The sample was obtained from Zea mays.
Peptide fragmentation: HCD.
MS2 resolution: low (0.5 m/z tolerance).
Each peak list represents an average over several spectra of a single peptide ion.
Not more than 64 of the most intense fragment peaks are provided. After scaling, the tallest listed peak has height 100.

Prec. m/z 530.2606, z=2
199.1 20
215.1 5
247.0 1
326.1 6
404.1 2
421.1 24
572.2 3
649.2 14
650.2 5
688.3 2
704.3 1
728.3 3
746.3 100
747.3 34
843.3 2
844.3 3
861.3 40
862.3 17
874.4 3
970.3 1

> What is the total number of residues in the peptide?
The peptide is 9 residues long.

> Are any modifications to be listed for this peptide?
No, there is none to report.

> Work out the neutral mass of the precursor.
Subtract 1.00728 from the m/z and multiply the result by 2: 1058.507 Da.

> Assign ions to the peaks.
y3 421.1, y5 649.2, y6 746.3, y7 861.3, b2 199.1, y3-NH3 404.1, y6-H2O 728.3, y7-H2O 843.3, y7-NH3 844.3, y5+i 650.2, y6+i 747.3, y7+i 862.3

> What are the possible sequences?
VVDPIDMDR
Est. probability: 99%
Alternatives: n/a

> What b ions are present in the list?
b2.

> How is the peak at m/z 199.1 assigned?
m/z 199.1, ion b2, the first 2 residues (VV), charge 1+.